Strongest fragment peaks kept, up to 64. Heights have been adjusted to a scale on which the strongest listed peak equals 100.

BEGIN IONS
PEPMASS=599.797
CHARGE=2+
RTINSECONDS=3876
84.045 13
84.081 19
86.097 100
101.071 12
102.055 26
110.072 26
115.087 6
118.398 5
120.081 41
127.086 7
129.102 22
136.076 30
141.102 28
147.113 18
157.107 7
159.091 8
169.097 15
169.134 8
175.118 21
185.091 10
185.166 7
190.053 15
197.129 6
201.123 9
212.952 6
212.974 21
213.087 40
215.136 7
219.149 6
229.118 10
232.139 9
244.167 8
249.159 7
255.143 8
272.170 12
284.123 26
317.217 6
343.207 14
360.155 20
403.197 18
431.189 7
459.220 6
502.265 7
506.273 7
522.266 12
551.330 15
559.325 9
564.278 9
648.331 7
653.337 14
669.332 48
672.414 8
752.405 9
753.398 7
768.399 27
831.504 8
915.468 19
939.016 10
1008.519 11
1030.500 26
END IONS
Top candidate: unknown

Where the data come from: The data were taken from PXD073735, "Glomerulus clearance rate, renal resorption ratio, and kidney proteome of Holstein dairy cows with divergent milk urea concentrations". Species: Bos taurus. Recorded for this sample: strain: German Holstein; material: kidney cortex and medulla; medium: total mixed ration, 15% crude protein. The sample was digested using trypsin. The instrument in this experiment was Q Exactive HF.